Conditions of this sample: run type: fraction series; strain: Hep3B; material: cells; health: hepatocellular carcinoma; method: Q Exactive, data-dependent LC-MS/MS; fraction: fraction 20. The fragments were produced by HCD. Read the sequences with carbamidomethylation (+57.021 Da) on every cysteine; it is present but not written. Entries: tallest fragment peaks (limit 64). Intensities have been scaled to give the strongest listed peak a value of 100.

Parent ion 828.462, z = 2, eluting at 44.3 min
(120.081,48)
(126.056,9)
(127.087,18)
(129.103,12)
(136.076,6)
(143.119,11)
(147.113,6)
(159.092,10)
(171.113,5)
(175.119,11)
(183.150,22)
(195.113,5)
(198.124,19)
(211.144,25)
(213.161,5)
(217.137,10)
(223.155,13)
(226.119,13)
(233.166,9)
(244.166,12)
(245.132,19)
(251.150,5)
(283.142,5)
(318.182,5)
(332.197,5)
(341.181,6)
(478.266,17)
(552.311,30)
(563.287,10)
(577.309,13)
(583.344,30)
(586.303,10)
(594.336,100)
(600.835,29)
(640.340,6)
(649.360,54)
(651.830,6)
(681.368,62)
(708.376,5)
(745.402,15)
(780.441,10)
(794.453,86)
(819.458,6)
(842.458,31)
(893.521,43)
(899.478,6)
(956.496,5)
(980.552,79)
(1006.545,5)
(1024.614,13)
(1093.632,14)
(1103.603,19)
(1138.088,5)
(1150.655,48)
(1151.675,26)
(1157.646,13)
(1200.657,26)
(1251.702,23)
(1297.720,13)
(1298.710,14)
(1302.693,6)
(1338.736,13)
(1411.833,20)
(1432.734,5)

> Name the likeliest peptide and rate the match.
GIFSTGLSVLSPPAGPR [near certain]

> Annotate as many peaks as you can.
120.081 immonium F
143.119 a2+
171.113 b2+
175.119 y1+
195.113 internal PP
213.161 internal VL
226.119 internal PAG
318.182 b3+
563.287 b6+
577.309 y6-NH3+
594.336 y6+
681.368 y7+
794.453 y8+
819.458 parent-H2O++
893.521 y9+
980.552 y10+
1093.632 y11+
1150.655 y12+
1251.702 y13+
1338.736 y14+

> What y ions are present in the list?
y1, y6, y7, y8, y9, y10, y11, y12, y13 and y14.

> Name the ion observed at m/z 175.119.
That's y1+ at m/z 175.119, in other words the last residue (R), charge 1+.

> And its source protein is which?
Insulin-like growth factor 2 mRNA-binding protein 2 (IGF2BP2, Q9Y6M1), residues 372 to 388.

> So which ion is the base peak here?
The signal at m/z 594.336 corresponds to y6+, namely the last 6 residues (PPAGPR), charge 1+.